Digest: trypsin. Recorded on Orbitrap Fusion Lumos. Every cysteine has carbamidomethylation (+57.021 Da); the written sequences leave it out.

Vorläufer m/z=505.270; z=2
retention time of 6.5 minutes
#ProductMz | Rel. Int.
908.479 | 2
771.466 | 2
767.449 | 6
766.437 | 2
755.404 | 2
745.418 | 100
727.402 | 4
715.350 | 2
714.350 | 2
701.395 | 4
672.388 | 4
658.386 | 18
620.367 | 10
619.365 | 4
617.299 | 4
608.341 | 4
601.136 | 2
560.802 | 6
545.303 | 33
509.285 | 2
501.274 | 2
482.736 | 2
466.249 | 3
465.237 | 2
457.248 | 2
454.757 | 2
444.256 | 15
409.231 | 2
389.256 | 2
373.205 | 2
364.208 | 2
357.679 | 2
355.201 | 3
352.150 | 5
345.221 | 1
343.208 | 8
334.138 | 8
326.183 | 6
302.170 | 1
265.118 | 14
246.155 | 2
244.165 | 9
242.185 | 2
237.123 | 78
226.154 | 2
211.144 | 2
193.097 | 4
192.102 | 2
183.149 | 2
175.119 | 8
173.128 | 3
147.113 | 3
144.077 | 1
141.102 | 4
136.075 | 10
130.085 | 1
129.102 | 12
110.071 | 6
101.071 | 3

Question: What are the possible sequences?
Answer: TYSLTTPAR, probability 0.99

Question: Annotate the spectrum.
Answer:
175.119,y1
246.155,y2
343.208,y3
444.256,y4
545.303,y5
658.386,y6
745.418,y7
908.479,y8
265.118,b2
352.150,b3
465.237,b4
326.183,y3-NH3
727.402,y7-H2O
364.208,y7-H2O++
334.138,b3-H2O
237.123,a2
302.170,int. SLT
136.075,Imm-Y